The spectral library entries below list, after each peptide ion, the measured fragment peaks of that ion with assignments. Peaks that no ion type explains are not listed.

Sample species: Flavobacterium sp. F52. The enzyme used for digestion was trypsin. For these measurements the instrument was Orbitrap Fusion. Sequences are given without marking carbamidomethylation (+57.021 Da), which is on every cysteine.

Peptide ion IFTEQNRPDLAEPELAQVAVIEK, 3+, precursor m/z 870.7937
'233.166','7' a2
'261.159','7' b2
'389.237','12' y3
'559.340','7' y5
'598.844','100' y11++
'607.813','8' b10++
'643.327','7' b11++
'658.407','12' y6
'663.369','7' y12++
'698.842','10' b12-H2O++
'707.848','63' b12++
'786.466','8' y7
'811.890','6' b14-H2O++
'820.904','7' b14++
'857.504','23' y8
'912.965','8' b16++
'1060.565','6' y19++
'1175.613','17' y21++
'1196.682','16' y11
Chance of being right: 99%

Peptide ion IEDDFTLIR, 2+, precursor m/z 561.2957
'243.134','6' b2
'502.331','7' y4
'504.754','6' y8++
'552.286','12' prec-H2O++
'649.401','21' y5
'764.428','20' y6
'879.451','100' y7
'1008.496','39' y8
Chance of being right: 99%